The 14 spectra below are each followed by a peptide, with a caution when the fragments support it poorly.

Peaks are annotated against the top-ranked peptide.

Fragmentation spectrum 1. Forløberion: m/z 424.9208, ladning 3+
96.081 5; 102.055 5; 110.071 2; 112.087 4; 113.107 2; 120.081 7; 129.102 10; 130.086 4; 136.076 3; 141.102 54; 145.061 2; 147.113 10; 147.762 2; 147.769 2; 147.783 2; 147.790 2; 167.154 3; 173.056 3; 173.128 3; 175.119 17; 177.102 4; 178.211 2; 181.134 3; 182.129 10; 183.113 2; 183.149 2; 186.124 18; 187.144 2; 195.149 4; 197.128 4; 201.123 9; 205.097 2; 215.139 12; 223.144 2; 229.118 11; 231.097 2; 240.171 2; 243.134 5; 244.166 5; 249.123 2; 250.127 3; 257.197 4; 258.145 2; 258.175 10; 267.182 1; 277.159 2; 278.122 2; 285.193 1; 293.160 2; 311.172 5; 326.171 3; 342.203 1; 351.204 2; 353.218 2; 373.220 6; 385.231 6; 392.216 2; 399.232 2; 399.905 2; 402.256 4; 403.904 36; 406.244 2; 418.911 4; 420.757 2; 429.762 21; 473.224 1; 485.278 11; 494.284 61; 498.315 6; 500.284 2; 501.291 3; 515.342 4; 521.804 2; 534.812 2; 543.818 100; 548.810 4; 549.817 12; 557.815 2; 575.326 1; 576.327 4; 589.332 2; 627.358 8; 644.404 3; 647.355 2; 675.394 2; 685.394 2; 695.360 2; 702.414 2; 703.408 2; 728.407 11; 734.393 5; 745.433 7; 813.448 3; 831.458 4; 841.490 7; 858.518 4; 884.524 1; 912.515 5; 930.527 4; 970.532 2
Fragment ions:
m/z 147.113: y1 +K
m/z 589.332: y5
m/z 745.433: y6 +R
m/z 373.220: y6²⁺
m/z 858.518: y7 +I
m/z 429.762: y7²⁺
m/z 494.284: y8²⁺ +E
m/z 543.818: y9²⁺ +V
m/z 186.124: b2 +KG
m/z 285.193: b3 +V
m/z 129.102: y1-H2O
m/z 130.086: y1-NH3
m/z 258.145: y2-H2O
m/z 473.224: y4-NH3
m/z 728.407: y6-NH3
m/z 841.490: y7-NH3
m/z 420.757: y7-H2O²⁺
m/z 970.532: y8-NH3
m/z 485.278: y8-H2O²⁺
m/z 534.812: y9-H2O²⁺
m/z 267.182: b3-H2O
m/z 257.197: a3
m/z 418.911: p-NH3³⁺
m/z 201.123: int VE-CO
m/z 215.139: int EI-CO
m/z 229.118: int VE
m/z 243.134: int EI
m/z 342.203: int VEI
m/z 399.232: int GVEI
m/z 498.315: int VEIR
m/z 102.055: immonium E
m/z 112.087: immonium R-NH3
Top candidate: KGVEIRVVN(deam)EK isolated at M+1
Confidence: 85%
Modifications: deamidation on N9; Chemical formula: C55H98N16O18; Backbone bonds with an ion: 6 of 10; Observed mass: 1271.741 Da (M+1 peak)

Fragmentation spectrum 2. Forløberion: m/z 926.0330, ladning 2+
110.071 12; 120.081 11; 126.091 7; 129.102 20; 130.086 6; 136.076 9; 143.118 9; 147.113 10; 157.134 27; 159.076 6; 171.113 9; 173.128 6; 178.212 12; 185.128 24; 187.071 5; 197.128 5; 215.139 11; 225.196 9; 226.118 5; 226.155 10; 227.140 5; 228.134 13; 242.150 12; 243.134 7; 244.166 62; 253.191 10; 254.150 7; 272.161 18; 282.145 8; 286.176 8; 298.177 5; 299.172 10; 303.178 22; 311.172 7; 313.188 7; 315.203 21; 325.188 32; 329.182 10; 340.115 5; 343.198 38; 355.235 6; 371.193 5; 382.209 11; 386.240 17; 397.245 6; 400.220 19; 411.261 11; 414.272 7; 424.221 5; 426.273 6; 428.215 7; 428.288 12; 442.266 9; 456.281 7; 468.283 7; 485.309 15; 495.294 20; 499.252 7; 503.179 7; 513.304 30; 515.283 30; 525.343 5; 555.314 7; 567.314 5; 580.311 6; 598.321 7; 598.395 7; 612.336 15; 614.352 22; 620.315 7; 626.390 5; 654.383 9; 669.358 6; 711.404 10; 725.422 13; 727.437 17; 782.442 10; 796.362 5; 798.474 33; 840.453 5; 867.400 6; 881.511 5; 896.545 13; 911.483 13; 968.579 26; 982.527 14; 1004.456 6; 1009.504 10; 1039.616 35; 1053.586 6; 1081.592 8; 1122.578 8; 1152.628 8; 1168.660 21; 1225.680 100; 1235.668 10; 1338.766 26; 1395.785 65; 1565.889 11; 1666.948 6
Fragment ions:
m/z 147.113: y1 +K
m/z 244.166: y2 +P
m/z 315.203: y3 +A
m/z 386.240: y4 +A
m/z 515.283: y5 +E
m/z 614.352: y6 +V
m/z 727.437: y7 +L
m/z 798.474: y8 +A
m/z 968.579: y9 +K(ac)
m/z 1039.616: y10 +A
m/z 1168.660: y11 +E
m/z 1225.680: y12 +G
m/z 1338.766: y13 +L
m/z 1395.785: y14 +G
m/z 1565.889: y16 +GL
m/z 1666.948: y17 +T
m/z 185.128: b2 +AI
m/z 286.176: b3 +T
m/z 343.198: b4 +G
m/z 456.281: b5 +L
m/z 513.304: b6 +G
m/z 626.390: b7 +L
m/z 1053.586: b11
m/z 129.102: y1-H2O
m/z 130.086: y1-NH3
m/z 226.155: y2-H2O
m/z 227.140: y2-NH3
m/z 298.177: y3-NH3
m/z 881.511: y18-H2O²⁺
m/z 325.188: b4-H2O
m/z 495.294: b6-H2O
m/z 157.134: a2
m/z 428.288: a5
m/z 485.309: a6
m/z 598.395: a7
m/z 159.076: int TG
m/z 171.113: int GL
m/z 187.071: int GE
m/z 197.128: int IT-H2O
m/z 215.139: int IT
m/z 228.134: int GLG
m/z 242.150: int AK(ac)
m/z 254.150: int ITG-H2O
m/z 272.161: int ITG
m/z 313.188: int AK(ac)A
m/z 329.182: int TGLG
m/z 355.235: int K(ac)AL
m/z 371.193: int EAK(ac)
m/z 426.273: int AK(ac)AL
m/z 428.215: int GEAK(ac)
m/z 126.091: immonium K(ac)-NH3
m/z 143.118: immonium K(ac)
Top candidate: AITGLGLGEAK(ac)ALVEAAPK
Confidence: 99%
Modifications: acetylation on K11; Chemical formula: C83H143N21O26; Backbone bonds with an ion: 17 of 18; Observed mass: 1850.051 Da

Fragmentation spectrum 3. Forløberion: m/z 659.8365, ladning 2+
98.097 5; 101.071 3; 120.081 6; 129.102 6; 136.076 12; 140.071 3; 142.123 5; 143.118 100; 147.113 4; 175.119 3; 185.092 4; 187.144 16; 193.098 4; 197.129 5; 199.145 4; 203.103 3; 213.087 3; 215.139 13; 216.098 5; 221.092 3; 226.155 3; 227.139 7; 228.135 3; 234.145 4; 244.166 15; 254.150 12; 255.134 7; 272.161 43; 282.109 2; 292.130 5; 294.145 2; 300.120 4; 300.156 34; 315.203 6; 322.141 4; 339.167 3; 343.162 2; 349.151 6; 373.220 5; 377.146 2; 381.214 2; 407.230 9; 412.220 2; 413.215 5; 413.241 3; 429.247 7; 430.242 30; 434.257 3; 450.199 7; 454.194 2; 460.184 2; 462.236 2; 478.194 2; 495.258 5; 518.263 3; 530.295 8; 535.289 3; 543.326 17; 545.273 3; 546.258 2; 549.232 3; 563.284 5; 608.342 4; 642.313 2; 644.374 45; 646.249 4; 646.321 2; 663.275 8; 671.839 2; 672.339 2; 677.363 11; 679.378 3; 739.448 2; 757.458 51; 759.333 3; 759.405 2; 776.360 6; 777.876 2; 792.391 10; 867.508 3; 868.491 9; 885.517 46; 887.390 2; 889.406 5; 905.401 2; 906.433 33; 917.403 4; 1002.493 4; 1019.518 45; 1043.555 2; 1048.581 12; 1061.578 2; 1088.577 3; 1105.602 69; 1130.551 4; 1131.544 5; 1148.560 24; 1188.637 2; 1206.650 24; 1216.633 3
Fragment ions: none
Top candidate: none found
Observed mass: 1317.658 Da

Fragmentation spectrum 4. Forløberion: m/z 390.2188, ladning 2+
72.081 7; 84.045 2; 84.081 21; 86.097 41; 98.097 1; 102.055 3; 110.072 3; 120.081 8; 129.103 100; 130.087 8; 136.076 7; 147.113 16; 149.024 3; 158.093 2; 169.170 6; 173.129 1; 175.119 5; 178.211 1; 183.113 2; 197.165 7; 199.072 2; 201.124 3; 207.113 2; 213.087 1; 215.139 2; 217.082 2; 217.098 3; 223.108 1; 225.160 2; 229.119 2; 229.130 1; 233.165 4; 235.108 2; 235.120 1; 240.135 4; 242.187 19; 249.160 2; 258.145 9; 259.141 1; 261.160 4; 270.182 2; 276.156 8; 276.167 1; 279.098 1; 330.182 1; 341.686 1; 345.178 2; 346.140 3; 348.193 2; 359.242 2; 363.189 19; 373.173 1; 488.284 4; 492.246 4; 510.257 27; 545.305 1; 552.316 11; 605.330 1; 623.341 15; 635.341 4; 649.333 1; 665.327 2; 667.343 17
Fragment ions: none
Top candidate: none found
Observed mass: 778.423 Da

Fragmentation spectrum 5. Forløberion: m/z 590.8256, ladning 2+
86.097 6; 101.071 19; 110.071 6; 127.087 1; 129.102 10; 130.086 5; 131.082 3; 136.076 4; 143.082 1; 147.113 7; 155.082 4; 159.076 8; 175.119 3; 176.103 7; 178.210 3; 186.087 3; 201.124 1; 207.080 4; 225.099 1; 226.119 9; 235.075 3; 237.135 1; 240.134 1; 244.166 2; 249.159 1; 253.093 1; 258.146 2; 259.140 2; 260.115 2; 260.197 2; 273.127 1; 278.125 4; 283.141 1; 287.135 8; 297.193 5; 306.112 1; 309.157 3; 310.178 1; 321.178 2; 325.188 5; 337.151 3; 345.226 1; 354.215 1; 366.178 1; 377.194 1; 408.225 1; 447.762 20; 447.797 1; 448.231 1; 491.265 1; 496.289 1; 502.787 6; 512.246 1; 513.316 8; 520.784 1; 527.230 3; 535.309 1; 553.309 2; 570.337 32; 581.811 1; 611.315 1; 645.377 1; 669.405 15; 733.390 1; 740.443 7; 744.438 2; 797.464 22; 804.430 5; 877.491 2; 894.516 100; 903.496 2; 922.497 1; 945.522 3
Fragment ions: none
Top candidate: no confident match
Observed mass: 1179.637 Da

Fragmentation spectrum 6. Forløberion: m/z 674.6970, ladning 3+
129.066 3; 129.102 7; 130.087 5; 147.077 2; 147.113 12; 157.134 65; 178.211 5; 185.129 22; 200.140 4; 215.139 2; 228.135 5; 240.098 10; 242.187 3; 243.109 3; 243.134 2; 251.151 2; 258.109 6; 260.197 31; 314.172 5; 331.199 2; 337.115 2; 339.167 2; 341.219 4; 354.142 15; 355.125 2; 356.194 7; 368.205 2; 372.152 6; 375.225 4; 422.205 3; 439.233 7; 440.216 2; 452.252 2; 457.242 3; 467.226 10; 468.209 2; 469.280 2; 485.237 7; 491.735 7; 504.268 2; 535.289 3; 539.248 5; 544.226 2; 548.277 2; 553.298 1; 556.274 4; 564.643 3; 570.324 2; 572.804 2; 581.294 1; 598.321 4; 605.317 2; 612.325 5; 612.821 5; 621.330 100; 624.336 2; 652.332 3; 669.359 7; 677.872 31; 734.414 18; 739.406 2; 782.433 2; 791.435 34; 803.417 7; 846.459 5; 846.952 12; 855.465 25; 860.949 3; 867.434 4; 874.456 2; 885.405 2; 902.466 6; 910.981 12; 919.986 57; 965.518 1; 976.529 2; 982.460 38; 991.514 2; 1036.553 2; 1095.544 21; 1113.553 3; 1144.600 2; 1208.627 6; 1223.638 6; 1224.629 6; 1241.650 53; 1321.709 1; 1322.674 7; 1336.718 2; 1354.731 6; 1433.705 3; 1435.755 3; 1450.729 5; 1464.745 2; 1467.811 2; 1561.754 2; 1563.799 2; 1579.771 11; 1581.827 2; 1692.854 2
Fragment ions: none
Top candidate: unidentified
Observed mass: 2021.069 Da

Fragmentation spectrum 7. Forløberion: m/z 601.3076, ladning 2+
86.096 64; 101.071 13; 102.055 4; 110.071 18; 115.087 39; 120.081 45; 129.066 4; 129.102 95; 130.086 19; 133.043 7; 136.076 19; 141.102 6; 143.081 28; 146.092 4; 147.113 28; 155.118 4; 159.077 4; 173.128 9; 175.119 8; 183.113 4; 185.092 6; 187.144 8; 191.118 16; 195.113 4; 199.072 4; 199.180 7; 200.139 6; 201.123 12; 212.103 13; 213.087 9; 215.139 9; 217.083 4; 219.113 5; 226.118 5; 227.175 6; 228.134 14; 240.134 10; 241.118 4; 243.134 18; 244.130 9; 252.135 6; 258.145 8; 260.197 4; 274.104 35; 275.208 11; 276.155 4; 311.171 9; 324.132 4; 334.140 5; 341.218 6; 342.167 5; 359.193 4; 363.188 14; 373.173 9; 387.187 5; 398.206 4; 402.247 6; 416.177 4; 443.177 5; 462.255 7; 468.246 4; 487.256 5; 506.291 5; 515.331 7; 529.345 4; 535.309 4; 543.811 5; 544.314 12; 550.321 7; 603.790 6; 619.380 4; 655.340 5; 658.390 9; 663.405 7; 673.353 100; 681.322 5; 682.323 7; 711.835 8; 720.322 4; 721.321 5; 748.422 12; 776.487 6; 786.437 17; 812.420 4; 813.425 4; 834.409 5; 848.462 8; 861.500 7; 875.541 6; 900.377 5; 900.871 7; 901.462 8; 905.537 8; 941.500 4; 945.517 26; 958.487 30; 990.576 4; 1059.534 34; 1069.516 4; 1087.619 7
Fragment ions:
m/z 147.113: y1 +K
m/z 276.155: y2 +E
m/z 363.188: y3 +S
m/z 462.255: y4 +V
m/z 673.353: y6 +PN
m/z 786.437: y7 +I
m/z 901.462: y8 +D
m/z 958.487: y9 +G
m/z 1059.534: y10 +T
m/z 243.134: b2 +(ac)-VT
m/z 129.102: y1-H2O
m/z 130.086: y1-NH3
m/z 258.145: y2-H2O
m/z 655.340: y6-H2O
m/z 215.139: a2
m/z 274.104: int TGD
m/z 311.171: int PNV
m/z 387.187: int TGDI
m/z 398.206: int PNVS
m/z 86.096: immonium L/I
m/z 102.055: immonium E
Top candidate: (ac)-VTGDIPNVSEK isolated at M+1
Confidence: 99%
Modifications: acetylation on the N-terminus; Chemical formula: C51H85N13O20; Backbone bonds with an ion: 9 of 10; Observed mass: 1200.601 Da (M+1 peak)

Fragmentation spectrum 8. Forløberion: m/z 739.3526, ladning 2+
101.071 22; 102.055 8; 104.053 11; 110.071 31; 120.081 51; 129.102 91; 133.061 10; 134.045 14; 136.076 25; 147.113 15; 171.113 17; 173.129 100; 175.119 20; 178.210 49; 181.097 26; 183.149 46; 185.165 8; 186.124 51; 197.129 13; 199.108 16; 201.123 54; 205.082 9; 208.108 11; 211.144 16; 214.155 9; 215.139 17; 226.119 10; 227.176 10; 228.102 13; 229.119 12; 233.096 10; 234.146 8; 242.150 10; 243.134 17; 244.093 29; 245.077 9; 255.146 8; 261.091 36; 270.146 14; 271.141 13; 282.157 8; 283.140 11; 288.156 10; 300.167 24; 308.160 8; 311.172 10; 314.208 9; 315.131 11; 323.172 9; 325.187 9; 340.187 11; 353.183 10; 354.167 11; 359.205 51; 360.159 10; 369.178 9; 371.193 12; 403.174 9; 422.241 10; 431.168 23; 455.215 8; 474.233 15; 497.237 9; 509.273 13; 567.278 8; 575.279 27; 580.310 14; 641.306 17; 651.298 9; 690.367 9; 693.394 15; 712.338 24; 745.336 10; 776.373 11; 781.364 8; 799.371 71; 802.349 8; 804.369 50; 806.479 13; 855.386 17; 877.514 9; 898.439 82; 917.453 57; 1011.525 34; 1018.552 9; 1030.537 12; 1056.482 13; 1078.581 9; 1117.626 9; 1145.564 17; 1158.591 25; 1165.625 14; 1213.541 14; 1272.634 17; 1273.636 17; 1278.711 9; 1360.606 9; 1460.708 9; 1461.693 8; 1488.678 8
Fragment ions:
m/z 175.119: y1 +R
m/z 359.205: y3 +SP
m/z 474.233: y4 +D
m/z 575.279: y5 +T
m/z 712.338: y6 +H
m/z 799.371: y7 +S
m/z 898.439: y8 +V
m/z 1011.525: y9 +I
m/z 1158.591: y10 +F
m/z 1272.634: y11 +N
m/z 255.146: y2-NH3
m/z 781.364: y7-H2O
m/z 104.053: immonium M
m/z 110.071: immonium H
m/z 120.081: immonium F
m/z 1273.636: y11 iso1
Top candidate: GM(ox)NFIVSHTDSPR isolated at M+1
Confidence: 99%
Modifications: oxidation on M2; Chemical formula: C62H97N19O21S; Backbone bonds with an ion: 10 of 12; Observed mass: 1476.691 Da (M+1 peak)

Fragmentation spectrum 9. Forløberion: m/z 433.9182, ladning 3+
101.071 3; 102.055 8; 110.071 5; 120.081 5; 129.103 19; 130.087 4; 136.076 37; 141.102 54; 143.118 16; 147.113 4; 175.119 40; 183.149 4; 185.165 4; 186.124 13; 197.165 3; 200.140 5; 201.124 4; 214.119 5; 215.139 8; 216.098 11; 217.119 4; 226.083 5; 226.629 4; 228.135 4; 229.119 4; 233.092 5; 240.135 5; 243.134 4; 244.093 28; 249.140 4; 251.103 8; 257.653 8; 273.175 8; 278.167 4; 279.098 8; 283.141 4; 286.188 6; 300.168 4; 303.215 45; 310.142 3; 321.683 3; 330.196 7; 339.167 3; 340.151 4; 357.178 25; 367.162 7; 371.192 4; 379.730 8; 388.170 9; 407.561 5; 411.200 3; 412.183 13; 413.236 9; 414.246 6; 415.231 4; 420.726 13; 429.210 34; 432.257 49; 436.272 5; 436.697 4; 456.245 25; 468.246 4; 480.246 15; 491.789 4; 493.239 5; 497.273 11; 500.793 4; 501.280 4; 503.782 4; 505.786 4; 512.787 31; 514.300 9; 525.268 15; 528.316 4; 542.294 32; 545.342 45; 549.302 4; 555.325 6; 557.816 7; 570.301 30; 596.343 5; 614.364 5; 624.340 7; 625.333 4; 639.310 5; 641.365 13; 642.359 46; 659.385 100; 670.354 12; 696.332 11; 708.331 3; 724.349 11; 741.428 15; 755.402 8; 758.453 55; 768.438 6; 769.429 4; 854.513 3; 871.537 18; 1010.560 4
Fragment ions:
m/z 175.119: y1 +R
m/z 303.215: y2 +K
m/z 432.257: y3 +E
m/z 545.342: y4 +L
m/z 273.175: y4²⁺
m/z 659.385: y5 +N
m/z 330.196: y5²⁺
m/z 413.236: b3 +(ac)-KLE
m/z 755.402: b6 +N(deam)LN
m/z 286.188: y2-NH3
m/z 414.246: y3-H2O
m/z 415.231: y3-NH3
m/z 528.316: y4-NH3
m/z 642.359: y5-NH3
m/z 321.683: y5-NH3²⁺
m/z 143.118: a1
m/z 339.167: int NLE-H2O
m/z 357.178: int NLE
m/z 456.245: int N(deam)LNL
m/z 102.055: immonium E
Top candidate: (ac)-KLEN(deam)LNLEKR
Confidence: 50%
Alternative assignments: (ac)-KLENLNLEKR isolated at M+1 (prob. 35%)
Observed mass: 1298.733 Da

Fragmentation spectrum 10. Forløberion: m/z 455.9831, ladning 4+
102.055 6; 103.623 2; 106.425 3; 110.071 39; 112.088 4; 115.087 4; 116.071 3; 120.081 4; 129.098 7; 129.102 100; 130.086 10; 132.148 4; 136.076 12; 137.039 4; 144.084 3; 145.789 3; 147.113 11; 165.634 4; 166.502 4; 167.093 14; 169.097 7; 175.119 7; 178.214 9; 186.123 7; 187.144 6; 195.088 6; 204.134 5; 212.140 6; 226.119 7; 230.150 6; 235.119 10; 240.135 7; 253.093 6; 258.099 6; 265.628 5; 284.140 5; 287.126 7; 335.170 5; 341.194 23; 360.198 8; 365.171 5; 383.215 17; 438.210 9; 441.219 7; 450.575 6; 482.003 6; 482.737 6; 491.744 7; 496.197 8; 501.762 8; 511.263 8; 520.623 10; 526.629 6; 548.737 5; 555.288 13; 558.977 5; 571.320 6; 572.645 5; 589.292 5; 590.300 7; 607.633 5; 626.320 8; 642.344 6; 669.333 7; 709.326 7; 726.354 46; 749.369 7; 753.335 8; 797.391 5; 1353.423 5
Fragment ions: none
Top candidate: unknown
Observed mass: 1819.903 Da

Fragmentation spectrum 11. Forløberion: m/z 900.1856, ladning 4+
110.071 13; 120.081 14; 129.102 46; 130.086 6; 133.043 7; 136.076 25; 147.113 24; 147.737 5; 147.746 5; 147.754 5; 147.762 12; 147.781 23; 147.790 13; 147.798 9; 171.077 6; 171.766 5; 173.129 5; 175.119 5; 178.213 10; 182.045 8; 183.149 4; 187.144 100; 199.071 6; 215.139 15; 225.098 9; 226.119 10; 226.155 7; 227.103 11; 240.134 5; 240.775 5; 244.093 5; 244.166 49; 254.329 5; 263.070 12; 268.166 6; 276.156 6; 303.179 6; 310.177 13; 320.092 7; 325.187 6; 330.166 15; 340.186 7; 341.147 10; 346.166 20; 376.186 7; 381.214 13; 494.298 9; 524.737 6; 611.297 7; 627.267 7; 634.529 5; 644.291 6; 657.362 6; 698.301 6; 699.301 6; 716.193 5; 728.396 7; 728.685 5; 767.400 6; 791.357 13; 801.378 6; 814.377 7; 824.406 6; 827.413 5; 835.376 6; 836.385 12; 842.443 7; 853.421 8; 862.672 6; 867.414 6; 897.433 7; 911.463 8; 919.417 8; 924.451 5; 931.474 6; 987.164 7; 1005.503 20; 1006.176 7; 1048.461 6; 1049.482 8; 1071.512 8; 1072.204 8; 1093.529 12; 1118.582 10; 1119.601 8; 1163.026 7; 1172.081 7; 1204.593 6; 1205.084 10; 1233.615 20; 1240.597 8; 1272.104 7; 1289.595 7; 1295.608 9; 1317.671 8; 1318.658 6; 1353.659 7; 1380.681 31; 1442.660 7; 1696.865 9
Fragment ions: none
Top candidate: unidentified
Observed mass: 3596.713 Da

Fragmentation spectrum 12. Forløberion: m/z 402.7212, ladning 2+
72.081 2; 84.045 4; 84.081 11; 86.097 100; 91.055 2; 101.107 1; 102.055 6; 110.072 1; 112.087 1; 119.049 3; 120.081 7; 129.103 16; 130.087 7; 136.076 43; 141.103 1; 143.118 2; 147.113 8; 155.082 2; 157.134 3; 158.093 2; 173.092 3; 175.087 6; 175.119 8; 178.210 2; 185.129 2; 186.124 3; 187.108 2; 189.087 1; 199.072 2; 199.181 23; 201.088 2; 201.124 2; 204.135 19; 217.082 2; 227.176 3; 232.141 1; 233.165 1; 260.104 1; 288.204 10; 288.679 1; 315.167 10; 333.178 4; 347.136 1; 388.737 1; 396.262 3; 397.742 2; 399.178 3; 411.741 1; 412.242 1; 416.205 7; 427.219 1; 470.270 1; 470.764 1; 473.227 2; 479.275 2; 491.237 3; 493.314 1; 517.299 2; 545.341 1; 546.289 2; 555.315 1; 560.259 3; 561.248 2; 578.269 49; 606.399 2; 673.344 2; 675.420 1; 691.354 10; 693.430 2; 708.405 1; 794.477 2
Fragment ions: none
Top candidate: no reliable match
Observed mass: 803.428 Da

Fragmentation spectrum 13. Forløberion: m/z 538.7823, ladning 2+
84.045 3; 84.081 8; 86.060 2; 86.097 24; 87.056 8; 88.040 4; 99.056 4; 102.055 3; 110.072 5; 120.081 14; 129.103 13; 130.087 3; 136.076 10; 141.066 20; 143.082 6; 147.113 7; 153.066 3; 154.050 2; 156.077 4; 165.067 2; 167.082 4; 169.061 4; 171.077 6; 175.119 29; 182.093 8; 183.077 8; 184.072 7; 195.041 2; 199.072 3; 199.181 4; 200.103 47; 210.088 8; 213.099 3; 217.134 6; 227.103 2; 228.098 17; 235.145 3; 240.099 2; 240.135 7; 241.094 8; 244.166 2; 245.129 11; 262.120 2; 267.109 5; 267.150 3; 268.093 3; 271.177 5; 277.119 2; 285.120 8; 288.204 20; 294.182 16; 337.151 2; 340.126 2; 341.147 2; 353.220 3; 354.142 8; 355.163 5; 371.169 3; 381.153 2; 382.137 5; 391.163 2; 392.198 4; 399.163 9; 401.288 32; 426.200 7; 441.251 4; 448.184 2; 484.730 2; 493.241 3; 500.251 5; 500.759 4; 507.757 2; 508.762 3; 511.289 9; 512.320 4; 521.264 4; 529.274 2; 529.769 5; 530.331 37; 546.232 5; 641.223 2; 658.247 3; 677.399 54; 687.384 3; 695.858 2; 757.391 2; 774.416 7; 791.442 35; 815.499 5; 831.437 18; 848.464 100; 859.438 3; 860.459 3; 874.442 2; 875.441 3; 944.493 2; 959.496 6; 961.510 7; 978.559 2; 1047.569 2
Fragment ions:
m/z 175.119: y1 +R
m/z 288.204: y2 +I
m/z 401.288: y3 +I
m/z 677.399: y5 +EF
m/z 271.177: y2-NH3
m/z 658.247: b5-H2O
m/z 529.769: p-H2O²⁺
m/z 84.045: immonium E-H2O
m/z 86.097: immonium L/I
m/z 102.055: immonium E
m/z 120.081: immonium F
Top candidate: (ac)-N(deam)ELEFIIR
Confidence: 55%
Alternative assignments: (ac)-N(deam)ELFEIIR (prob. 35%)
Observed mass: 1075.550 Da

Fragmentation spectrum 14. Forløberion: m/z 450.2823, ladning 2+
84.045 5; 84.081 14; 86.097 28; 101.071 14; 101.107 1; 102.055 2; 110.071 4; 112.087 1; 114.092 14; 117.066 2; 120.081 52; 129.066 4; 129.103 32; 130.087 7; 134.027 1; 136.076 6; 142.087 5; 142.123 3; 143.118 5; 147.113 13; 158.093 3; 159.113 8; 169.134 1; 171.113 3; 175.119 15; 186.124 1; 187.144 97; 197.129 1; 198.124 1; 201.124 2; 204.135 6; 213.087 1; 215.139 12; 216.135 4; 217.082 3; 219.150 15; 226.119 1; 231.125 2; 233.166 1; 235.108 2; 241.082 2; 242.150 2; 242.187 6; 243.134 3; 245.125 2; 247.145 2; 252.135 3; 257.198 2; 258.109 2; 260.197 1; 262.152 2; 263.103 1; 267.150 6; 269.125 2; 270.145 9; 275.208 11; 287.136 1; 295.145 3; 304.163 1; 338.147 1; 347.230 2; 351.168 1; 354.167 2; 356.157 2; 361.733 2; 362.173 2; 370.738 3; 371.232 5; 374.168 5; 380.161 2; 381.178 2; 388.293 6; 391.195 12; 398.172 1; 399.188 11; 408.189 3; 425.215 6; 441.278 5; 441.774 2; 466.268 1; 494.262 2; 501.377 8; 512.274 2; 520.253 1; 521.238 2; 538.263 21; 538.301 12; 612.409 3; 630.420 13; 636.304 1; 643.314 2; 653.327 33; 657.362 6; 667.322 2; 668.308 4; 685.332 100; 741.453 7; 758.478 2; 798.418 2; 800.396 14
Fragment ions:
m/z 147.113: y1 +K
m/z 275.208: y2 +K
m/z 388.293: y3 +L
m/z 501.377: y4 +I
m/z 630.420: y5 +E
m/z 270.145: b2 +(ac)-LN
m/z 399.188: b3 +E
m/z 512.274: b4 +I
m/z 129.103: y1-H2O
m/z 130.087: y1-NH3
m/z 257.198: y2-H2O
m/z 612.409: y5-H2O
m/z 252.135: b2-H2O
m/z 381.178: b3-H2O
m/z 494.262: b4-H2O
m/z 242.150: a2
m/z 441.278: p-H2O²⁺
m/z 441.774: p-NH3²⁺
m/z 84.045: immonium E-H2O
m/z 84.081: immonium K-NH3
m/z 86.097: immonium L/I
m/z 101.107: immonium K
m/z 102.055: immonium E
Top candidate: (ac)-LNEILKK
Confidence: 99%
Modifications: acetylation on the N-terminus; Chemical formula: C41H74N10O12; Backbone bonds with an ion: 5 of 6; Observed mass: 898.550 Da

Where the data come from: Sampled organism(s): Borreliella burgdorferi. Cultured spirochetes; membrane proteins enriched by surface biotinylation, total proteome fractionated by high pH reversed-phase chromatography; tryptic digests analysed by LC-MS/MS (Q Exactive and other instruments).